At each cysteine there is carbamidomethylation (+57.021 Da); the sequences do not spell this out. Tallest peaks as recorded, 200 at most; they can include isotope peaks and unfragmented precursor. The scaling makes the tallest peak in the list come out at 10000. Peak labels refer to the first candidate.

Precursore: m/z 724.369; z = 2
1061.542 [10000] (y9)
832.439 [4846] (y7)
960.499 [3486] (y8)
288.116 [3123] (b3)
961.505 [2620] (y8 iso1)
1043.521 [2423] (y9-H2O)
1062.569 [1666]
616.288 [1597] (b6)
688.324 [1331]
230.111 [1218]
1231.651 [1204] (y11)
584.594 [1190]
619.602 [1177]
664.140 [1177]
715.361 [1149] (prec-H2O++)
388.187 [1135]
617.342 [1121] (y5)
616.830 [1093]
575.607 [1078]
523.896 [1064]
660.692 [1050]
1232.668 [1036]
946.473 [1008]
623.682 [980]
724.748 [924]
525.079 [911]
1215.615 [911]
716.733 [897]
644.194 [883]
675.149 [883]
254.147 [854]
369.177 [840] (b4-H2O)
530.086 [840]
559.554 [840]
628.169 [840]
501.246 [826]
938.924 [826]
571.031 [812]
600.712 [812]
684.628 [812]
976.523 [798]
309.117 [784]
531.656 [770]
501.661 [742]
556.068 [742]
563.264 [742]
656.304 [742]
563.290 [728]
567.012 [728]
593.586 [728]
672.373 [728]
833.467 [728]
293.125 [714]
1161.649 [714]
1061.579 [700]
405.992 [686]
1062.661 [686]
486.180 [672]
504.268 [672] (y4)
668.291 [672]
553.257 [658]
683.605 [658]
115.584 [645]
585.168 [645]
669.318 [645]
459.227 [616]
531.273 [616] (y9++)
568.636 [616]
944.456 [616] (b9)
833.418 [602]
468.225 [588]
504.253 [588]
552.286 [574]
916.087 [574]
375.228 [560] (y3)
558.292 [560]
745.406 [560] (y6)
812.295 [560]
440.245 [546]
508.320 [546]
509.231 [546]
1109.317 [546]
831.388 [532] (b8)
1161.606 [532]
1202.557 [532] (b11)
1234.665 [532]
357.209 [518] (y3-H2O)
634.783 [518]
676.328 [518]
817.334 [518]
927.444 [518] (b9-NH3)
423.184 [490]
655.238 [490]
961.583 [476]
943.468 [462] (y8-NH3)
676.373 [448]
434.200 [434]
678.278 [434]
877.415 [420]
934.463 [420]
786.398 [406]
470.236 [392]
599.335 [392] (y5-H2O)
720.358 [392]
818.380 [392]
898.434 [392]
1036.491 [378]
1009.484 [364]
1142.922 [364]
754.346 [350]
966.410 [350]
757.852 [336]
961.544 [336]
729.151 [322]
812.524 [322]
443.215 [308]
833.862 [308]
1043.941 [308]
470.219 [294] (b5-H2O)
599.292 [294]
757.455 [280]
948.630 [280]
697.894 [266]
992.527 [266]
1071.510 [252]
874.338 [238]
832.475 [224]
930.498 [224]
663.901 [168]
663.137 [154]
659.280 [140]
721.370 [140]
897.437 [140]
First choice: SEAVTQSQLEEVK [99%]
Mods: none; Chemical formula: C60H102N16O25; Matched intensity: 36%; Backbone bonds with an ion: 10 of 12; From protein: Scavenger receptor cysteine-rich type 1 protein M130 isoform X1 (LOC106570622, A0A1S3M5V7); Protein positions: 86-98; Observed mass: 1446.723 Da

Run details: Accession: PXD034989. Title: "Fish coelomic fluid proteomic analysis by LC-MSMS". The study characterises the proteome of rainbow trout coelomic fluid and looks for proteins that explain why salmonid eggs stay viable after ovulation. Coelomic fluid from three salmonid species was compared with ovarian fluid from non-salmonid fishes. Rainbow trout coelomic fluid was also fractionated by gel filtration and anion exchange, and the fractions that preserved egg viability were analysed. Proteolytic enzyme: trypsin. These spectra were measured on timsTOF Pro.